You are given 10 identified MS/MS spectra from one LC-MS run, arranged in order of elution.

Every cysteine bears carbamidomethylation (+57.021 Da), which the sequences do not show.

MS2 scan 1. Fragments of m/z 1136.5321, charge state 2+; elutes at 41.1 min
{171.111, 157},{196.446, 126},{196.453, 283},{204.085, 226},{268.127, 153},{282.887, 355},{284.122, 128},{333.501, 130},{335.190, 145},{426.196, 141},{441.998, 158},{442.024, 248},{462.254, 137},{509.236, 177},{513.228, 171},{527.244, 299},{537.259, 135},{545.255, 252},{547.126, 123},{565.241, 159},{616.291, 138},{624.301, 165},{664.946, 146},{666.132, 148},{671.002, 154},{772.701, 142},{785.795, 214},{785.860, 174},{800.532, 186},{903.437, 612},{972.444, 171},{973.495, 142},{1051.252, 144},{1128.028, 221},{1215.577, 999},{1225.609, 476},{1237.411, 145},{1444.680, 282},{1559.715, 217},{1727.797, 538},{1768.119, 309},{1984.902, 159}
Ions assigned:
* 335.190 = y3 +STK
* 565.241 = y5 +DD
* 903.437 = y9
* 1215.577 = y12 +PNT
* 1444.680 = y14 +TQ
* 1559.715 = y15 +D
* 1727.797 = y17 +PA
* 545.255 = b6
* 268.127 = b3-H2O
* 426.196 = b5-H2O
* 527.244 = b6-H2O
* 624.301 = b7-H2O
* 171.111 = a2
* 284.122 = internal PAD
* 513.228 = internal PADTQ
Proposed peptides:
1. TPSTGTPADTQPNTPAAVDDSTK (highly likely, 90%)

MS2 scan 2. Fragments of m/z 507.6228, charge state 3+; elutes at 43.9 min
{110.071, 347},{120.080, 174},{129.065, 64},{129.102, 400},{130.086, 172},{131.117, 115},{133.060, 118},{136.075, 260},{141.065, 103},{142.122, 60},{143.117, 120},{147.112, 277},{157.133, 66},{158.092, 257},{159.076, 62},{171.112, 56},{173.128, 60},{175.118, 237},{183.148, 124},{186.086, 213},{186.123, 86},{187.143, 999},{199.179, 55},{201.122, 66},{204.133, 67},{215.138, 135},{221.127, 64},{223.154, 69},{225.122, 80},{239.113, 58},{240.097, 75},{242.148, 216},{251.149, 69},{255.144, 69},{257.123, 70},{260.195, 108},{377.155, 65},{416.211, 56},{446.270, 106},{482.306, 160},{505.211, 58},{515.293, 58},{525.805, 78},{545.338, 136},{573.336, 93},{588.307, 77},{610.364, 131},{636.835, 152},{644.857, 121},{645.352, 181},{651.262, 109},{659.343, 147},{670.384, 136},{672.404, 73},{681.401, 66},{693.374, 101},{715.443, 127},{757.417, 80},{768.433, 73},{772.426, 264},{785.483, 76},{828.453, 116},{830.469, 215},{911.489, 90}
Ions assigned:
* 147.112 = y1 +K
* 260.195 = y2 +L
* 573.336 = y5 +NQA
* 672.404 = y6 +V
* 785.483 = y7 +L
* 525.805 = y9^2+ +HQ
* 215.138 = b2 +TI
* 129.102 = y1-H2O
* 130.086 = y1-NH3
* 645.352 = y11-NH3^2+
* 187.143 = a2
* 110.071 = immonium H
Proposed peptides:
1. TIQQHQLVNQALK (almost certain, 99%)
Likely co-fragmented peptide: NADGLVIASR (2+), giving y1 175.118, b2 186.086, y4 446.270, y5 545.338, y7 715.443, y8 830.469

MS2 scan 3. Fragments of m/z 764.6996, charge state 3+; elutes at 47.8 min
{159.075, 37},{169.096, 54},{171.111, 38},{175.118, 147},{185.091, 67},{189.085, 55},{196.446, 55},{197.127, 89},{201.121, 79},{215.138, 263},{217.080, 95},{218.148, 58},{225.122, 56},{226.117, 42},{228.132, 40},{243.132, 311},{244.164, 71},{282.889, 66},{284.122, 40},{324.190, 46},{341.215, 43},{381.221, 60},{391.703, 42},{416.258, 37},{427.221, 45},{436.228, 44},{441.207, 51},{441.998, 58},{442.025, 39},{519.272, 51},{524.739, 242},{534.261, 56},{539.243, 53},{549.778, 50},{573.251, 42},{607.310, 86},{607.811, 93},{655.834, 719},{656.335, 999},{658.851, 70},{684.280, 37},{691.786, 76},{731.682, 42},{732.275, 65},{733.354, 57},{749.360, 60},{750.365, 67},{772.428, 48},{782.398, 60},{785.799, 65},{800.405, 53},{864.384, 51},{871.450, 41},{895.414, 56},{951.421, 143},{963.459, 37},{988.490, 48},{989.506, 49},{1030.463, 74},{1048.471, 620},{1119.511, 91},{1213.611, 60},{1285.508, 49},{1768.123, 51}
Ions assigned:
* 218.148 = y2 +AK
* 519.272 = y5 +ATE
* 749.360 = y7 +TE
* 864.384 = y8 +D
* 951.421 = y9 +S
* 1048.471 = y10 +P
* 524.739 = y10^2+
* 1119.511 = y11 +A
* 243.132 = b2 +EL
* 800.405 = b9
* 871.450 = b10 +A
* 201.121 = y2-NH3
* 1030.463 = y10-H2O
* 225.122 = b2-H2O
* 324.190 = b3-H2O
* 782.398 = b9-H2O
* 215.138 = a2
Proposed peptides:
1. ELVTGGATAAGSSAAPSDTEATEAK (highly likely, 90%)

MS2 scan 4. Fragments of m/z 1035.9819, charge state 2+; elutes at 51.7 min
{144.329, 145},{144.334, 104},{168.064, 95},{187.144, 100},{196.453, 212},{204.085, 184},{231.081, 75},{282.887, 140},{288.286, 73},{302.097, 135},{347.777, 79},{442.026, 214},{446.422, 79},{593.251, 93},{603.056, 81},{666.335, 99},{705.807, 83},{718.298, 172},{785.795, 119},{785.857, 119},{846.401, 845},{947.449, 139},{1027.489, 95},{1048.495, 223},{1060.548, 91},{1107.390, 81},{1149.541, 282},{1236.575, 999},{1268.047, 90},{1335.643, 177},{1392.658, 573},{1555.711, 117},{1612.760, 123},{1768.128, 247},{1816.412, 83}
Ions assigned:
* 846.401 = y8
* 947.449 = y9 +T
* 1048.495 = y10 +T
* 1149.541 = y11 +T
* 1236.575 = y12 +S
* 1335.643 = y13 +V
* 1392.658 = y14 +G
* 1612.760 = y16 +GY
* 718.298 = b7-H2O
* 187.144 = a2
* 302.097 = internal DEG
Proposed peptides:
1. TLDEGYGVSTTTPSTSNANR (highly likely, 90%)

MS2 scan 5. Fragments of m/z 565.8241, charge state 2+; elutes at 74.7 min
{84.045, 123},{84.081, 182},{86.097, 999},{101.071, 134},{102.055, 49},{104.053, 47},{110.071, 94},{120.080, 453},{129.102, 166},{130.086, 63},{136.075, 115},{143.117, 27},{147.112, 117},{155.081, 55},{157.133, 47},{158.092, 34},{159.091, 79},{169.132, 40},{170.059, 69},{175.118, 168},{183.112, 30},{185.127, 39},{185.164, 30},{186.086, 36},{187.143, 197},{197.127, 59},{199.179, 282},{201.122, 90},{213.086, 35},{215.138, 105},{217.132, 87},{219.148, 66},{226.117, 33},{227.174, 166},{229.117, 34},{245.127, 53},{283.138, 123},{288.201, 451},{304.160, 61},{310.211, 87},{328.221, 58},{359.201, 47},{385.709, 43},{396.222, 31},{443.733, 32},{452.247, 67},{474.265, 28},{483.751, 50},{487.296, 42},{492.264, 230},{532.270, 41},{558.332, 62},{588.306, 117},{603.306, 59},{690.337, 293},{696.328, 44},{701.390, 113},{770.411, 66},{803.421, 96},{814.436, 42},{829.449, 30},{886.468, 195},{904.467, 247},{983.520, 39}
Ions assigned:
* 175.118 = y1 +R
* 304.160 = y2 +E
* 532.270 = y4 +VE
* 603.306 = y5 +A
* 690.337 = y6 +S
* 803.421 = y7 +I
* 904.467 = y8 +T
* 227.174 = b2 +LL
* 328.221 = b3 +T
* 158.092 = y1-NH3
* 443.733 = y8-H2O^2+
* 310.211 = b3-H2O
* 199.179 = a2
* 84.045 = immonium E-H2O
* 86.097 = immonium L/I
* 102.055 = immonium E
Proposed peptides:
1. LLTISAVEER (almost certain, 99%)
Likely co-fragmented peptide: FPGQLNADLR (2+), giving b2 245.127, y2 288.201, y4 474.265, y5 588.306, y6 701.390, y7 829.449, y8 886.468, y9 983.520

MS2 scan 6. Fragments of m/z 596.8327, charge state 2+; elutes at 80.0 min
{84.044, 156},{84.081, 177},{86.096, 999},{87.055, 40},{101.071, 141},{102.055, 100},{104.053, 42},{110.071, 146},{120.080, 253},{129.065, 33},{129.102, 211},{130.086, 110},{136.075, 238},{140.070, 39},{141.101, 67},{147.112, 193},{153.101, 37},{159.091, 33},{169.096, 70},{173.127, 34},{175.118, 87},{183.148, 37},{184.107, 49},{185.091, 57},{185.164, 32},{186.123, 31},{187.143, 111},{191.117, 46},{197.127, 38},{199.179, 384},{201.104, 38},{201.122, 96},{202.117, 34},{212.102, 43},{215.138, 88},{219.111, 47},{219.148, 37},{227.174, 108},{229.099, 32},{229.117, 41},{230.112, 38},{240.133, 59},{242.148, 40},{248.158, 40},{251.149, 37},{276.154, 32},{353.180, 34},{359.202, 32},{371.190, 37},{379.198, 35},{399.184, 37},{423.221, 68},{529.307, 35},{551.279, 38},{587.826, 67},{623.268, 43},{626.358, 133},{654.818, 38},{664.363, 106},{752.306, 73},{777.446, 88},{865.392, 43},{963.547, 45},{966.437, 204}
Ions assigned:
* 147.112 = y1 +K
* 276.154 = y2 +E
* 423.221 = y3 +F
* 551.279 = y4 +Q
* 664.363 = y5 +L
* 777.446 = y6 +I
* 963.547 = y8 +SV
* 230.112 = b2 +QT
* 129.102 = y1-H2O
* 130.086 = y1-NH3
* 212.102 = b2-H2O
* 399.184 = b4-NH3
* 101.071 = a1
* 202.117 = a2
* 587.826 = precursor-H2O^2+
* 84.044 = immonium E-H2O
* 84.081 = immonium K-NH3
* 86.096 = immonium L/I
* 102.055 = immonium E
* 120.080 = immonium F
Proposed peptides:
1. QTSVILQFEK (almost certain, 99%)

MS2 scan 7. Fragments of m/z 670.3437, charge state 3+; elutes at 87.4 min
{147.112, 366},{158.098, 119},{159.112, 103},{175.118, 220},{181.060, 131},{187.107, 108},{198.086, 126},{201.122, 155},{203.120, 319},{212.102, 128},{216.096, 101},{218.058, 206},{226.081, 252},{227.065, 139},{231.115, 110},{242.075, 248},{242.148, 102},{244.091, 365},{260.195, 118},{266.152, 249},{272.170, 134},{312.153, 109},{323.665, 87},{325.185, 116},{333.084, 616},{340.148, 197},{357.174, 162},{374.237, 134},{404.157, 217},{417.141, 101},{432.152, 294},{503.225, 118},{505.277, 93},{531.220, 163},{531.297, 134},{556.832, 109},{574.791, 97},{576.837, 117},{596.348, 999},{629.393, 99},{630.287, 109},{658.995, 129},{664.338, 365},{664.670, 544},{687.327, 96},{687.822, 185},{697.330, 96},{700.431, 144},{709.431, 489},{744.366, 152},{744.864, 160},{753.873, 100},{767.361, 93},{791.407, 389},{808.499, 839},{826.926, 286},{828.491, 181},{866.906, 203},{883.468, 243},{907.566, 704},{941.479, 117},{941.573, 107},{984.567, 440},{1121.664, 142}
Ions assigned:
* 147.112 = y1 +K
* 260.195 = y2 +L
* 374.237 = y3 +N
* 505.277 = y4 +M
* 791.407 = y13^2+
* 826.926 = y14^2+ +A
* 883.468 = y15^2+ +L
* 244.091 = b2 +QD
* 357.174 = b3 +L
* 226.081 = b2-H2O
* 227.065 = b2-NH3
* 340.148 = b3-NH3
* 687.327 = b12-H2O^2+
* 687.822 = b12-NH3^2+
* 744.366 = b13-NH3^2+
* 866.906 = b15-NH3^2+
* 216.096 = a2
* 664.338 = precursor-H2O^3+
* 664.670 = precursor-NH3^3+
* 242.148 = internal LAG
* 744.864 = b13-NH3^2+ 13C
Proposed peptides:
1. QDLAGQIRDHQELMNLK (highly likely, 90%)

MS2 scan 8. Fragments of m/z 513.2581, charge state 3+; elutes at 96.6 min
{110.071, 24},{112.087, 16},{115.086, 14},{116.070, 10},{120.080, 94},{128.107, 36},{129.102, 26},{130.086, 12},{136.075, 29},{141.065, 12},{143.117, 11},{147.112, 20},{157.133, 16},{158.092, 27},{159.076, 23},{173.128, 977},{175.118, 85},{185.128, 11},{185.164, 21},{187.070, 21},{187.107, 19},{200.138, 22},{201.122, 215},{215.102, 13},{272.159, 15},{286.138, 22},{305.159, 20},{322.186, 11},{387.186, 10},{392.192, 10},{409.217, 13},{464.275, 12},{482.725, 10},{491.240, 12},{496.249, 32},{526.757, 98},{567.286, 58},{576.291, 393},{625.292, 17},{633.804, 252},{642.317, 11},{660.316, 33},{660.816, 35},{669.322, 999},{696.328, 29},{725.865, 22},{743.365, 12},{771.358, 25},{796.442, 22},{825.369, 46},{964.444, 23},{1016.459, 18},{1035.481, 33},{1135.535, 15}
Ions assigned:
* 175.118 = y1 +R
* 322.186 = y2 +F
* 409.217 = y3 +S
* 496.249 = y4 +S
* 567.286 = y5 +A
* 696.328 = y6 +E
* 825.369 = y7 +E
* 491.240 = y8^2+ +R
* 526.757 = y9^2+ +A
* 576.291 = y10^2+ +V
* 633.804 = y11^2+ +D
* 669.322 = y12^2+ +A
* 725.865 = y13^2+ +L
* 201.122 = b2 +SL
* 272.159 = b3 +A
* 387.186 = b4 +D
* 158.092 = y1-NH3
* 305.159 = y2-NH3
* 392.192 = y3-NH3
* 964.444 = y8-NH3
* 482.725 = y8-NH3^2+
* 1035.481 = y9-NH3
* 625.292 = y11-NH3^2+
* 660.316 = y12-H2O^2+
* 660.816 = y12-NH3^2+
* 173.128 = a2
* 141.065 = internal AS-H2O
* 157.133 = internal LA-CO
* 159.076 = internal AS
* 185.128 = internal LA
* 187.070 = internal AD
* 187.107 = internal DV-CO
* 215.102 = internal DV
* 286.138 = internal ADV
* 112.087 = immonium R-NH3
* 120.080 = immonium F
Proposed peptides:
1. SLADVAREEASSFR (almost certain, 99%)

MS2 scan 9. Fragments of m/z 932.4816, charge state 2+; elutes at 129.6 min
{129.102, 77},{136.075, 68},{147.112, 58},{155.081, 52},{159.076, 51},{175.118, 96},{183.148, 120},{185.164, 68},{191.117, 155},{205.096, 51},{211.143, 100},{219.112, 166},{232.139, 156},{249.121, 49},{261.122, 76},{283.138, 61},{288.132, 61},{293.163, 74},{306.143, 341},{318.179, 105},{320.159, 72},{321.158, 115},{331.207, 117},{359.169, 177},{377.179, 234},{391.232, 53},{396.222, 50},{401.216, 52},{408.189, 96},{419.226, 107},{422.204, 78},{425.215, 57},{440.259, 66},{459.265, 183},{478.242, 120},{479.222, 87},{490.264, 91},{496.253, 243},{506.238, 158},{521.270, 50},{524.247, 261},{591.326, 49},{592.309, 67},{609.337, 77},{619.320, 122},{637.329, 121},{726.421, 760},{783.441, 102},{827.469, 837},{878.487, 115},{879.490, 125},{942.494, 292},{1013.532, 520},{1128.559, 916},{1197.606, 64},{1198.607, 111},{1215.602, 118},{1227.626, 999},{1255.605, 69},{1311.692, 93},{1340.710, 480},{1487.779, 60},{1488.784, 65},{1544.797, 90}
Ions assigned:
* 175.118 = y1 +R
* 232.139 = y2 +G
* 331.207 = y3 +V
* 459.265 = y4 +Q
* 726.421 = y7 +PGI
* 827.469 = y8 +T
* 942.494 = y9 +D
* 1013.532 = y10 +A
* 1128.559 = y11 +D
* 1227.626 = y12 +V
* 1340.710 = y13 +I
* 1487.779 = y14 +F
* 1544.797 = y15 +G
* 219.112 = b2 +AF
* 320.159 = b3 +T
* 377.179 = b4 +G
* 524.247 = b5 +F
* 637.329 = b6 +I
* 359.169 = b4-H2O
* 506.238 = b5-H2O
* 619.320 = b6-H2O
* 191.117 = a2
* 496.253 = a5
* 609.337 = a6
* 155.081 = internal PG
* 159.076 = internal TG
* 205.096 = internal GF
* 249.121 = internal FT
* 288.132 = internal FTG-H2O
* 306.143 = internal FTG
* 318.179 = internal GFI
* 396.222 = internal PGIQ
* 419.226 = internal TGFI
* 1488.784 = y14 13C
Proposed peptides:
1. AFTGFIVDADTPGIQVGR (almost certain, 99%)

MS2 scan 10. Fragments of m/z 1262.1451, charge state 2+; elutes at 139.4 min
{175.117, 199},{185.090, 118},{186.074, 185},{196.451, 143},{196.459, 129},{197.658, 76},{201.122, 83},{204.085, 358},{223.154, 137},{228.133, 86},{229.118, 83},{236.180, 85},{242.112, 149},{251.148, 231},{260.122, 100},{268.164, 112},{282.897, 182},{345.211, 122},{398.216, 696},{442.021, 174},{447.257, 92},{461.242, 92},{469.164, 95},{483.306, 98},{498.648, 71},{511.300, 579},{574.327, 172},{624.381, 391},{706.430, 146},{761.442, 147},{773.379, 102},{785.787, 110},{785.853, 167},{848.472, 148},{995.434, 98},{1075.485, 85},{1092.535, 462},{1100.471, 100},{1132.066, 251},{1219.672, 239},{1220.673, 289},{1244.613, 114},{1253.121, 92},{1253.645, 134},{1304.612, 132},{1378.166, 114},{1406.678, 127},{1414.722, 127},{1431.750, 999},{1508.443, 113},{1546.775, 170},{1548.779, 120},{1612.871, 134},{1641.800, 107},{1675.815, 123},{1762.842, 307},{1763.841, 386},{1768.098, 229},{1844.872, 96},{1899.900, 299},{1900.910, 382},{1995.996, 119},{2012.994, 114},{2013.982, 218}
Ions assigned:
* 175.117 = y1 +R
* 461.242 = y4 +NTA
* 574.327 = y5 +L
* 1219.672 = y10
* 1431.750 = y12 +PD
* 1546.775 = y13 +D
* 1675.815 = y14 +E
* 1762.842 = y15 +S
* 1899.900 = y16 +H
* 2012.994 = y17 +L
* 1132.066 = y19^2+ +HL
* 398.216 = b3 +FIH
* 511.300 = b4 +L
* 624.381 = b5 +L
* 761.442 = b6 +H
* 848.472 = b7 +S
* 1092.535 = b9 +ED
* 1304.612 = b11 +PD
* 1414.722 = y12-NH3
* 483.306 = a4
* 1253.645 = precursor-NH3^2+
* 223.154 = internal IH-CO
* 228.133 = internal LN
* 251.148 = internal IH
* 469.164 = internal HSED
* 1220.673 = y10 13C
* 1763.841 = y15 13C
* 1900.910 = y16 13C
* 2013.982 = y17 13C
Proposed peptides:
1. FIHLLHSEDPDQQYLILNTAR (highly likely, 90%)

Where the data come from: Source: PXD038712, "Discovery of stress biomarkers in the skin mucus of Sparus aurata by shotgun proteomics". This one is from Sparus aurata. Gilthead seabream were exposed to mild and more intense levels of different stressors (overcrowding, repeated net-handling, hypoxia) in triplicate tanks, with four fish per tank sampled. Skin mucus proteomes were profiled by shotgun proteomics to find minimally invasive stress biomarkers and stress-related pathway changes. Recorded for this sample: material: skin mucus; treatment: hypoxia. The digesting enzyme was trypsin. The instrument was Q Exactive.